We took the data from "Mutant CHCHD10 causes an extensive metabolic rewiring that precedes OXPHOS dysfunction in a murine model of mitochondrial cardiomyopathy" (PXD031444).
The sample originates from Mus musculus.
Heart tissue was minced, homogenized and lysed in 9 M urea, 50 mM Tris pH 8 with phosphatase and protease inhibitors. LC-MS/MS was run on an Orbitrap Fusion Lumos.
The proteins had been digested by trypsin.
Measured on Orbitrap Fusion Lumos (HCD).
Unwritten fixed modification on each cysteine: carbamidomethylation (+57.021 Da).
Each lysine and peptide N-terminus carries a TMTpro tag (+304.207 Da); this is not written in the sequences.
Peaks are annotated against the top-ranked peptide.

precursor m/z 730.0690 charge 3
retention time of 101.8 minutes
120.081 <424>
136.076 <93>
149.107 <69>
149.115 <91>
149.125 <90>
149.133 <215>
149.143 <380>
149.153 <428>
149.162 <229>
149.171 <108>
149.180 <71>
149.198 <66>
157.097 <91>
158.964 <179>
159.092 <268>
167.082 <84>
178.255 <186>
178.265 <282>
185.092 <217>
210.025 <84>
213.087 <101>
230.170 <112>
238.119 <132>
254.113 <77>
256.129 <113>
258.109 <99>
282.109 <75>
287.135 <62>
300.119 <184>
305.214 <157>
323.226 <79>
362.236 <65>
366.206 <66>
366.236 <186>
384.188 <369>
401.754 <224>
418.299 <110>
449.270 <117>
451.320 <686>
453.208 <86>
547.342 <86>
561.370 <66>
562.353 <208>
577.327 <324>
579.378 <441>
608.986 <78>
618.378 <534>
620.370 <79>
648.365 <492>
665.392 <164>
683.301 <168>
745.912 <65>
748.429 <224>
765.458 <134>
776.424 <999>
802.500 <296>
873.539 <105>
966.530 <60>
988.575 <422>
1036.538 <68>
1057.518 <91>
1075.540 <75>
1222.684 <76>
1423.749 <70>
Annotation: y1 451.320, y2 579.378, y3 765.458, y5 966.530, b1 418.299, b2 547.342, b3 618.378, b5 802.500, b6 873.539, b11 1423.749, y2-18 561.370, y2-17 562.353, y3-17 748.429, y6-17 1036.538, AAD internal 258.109, imm(F) 120.081, imm(W) 159.092, intact tag 305.214
Putative peptide: LEALAADFSSNWQK (high, 99%)
PTMs: only the fixed ones | Formula: C87[13C]14H156N20[15N]4O29 | Precursor error: +1.4 ppm | Intensity explained: 33% | Cleavages seen: 9 of 13 | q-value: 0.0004